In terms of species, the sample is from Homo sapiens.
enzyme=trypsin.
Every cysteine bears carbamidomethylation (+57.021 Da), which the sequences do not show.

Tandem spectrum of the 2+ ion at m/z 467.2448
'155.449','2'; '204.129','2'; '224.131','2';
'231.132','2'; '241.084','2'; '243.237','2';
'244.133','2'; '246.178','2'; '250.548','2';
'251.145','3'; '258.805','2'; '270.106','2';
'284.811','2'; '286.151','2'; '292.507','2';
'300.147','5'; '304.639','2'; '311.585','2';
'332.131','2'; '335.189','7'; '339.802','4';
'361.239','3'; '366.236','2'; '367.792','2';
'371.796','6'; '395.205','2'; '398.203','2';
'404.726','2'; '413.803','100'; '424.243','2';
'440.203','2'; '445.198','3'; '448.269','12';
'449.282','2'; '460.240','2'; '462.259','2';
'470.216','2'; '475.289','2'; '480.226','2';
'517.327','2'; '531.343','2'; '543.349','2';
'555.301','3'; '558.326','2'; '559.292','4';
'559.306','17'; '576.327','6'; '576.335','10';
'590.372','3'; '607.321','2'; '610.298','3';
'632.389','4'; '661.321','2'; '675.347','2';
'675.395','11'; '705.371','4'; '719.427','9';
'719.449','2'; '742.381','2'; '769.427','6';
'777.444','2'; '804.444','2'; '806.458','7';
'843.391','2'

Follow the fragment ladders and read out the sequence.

Neutral mass 932.475 Da (precursor m/z 467.2448, 2+).

y series | from C-terminus | start H2O + H+ (19.018):
y(n) 335.189: +316.171 = residues not identified by this step
y(n) 448.269: +113.080 = L/I
y(n) 576.335: +128.066 = Q
y(n) 675.395: +99.060 = V
y(n) 804.444: +129.049 = E
From the final y ion to the full peptide (MH+): 129.04 = E

Reading, N- to C-terminus: EEVQL{316.171} (unresolved stretches are given as masses). L is written for L/I.

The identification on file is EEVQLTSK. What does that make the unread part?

TSK accounts for the 316.171 gap (calc. 316.175).
Whole peptide: calculated 932.481 Da, measured 932.475.

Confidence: 0.99
Assigned peaks:
ion	m/z
y3+	335.19
y4+	448.27
y5+	576.34
y6+	675.40
y7+	804.44
y5-H2O+	558.33
y5-NH3+	559.31
b2-H2O+	241.08